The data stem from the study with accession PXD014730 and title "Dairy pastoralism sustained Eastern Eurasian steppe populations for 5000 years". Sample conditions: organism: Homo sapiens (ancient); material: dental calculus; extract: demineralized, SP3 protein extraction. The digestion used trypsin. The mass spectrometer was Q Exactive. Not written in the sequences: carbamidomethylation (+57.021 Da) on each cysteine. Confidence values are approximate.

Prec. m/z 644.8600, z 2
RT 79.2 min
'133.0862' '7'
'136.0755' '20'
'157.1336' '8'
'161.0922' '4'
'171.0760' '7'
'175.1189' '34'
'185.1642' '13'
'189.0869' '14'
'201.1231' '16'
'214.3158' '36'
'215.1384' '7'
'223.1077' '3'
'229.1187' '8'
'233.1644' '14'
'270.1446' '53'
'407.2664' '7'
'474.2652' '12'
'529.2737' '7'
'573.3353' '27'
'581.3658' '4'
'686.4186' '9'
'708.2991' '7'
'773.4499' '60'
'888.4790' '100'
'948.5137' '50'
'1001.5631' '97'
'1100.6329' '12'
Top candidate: TSVLDSLIDVAR [99%]
Modifications: none
Elemental formula: C55H97N15O20
Theoretical neutral mass: 1287.7034 Da
Precursor error: +1.6 ppm
Matched intensity: 69%
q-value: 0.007
Measured neutral mass: 1287.705 Da
Fragment ions:
'133.0862' '7' [unknown]
'136.0755' '20' [unknown]
'157.1336' '8' [unknown]
'161.0922' '4' [a2]
'171.0760' '7' [b2-H2O]
'175.1189' '34' [y1]
'185.1642' '13' [unknown]
'189.0869' '14' [b2]
'201.1231' '16' [SL internal]
'214.3158' '36' [unknown]
'215.1384' '7' [unknown]
'223.1077' '3' [unknown]
'229.1187' '8' [LD internal]
'233.1644' '14' [unknown]
'270.1446' '53' [b3-H2O]
'407.2664' '7' [unknown]
'474.2652' '12' [unknown]
'529.2737' '7' [unknown]
'573.3353' '27' [y5]
'581.3658' '4' [unknown]
'686.4186' '9' [y6]
'708.2991' '7' [unknown]
'773.4499' '60' [y7]
'888.4790' '100' [y8]
'948.5137' '50' [unknown]
'1001.5631' '97' [y9]
'1100.6329' '12' [y10]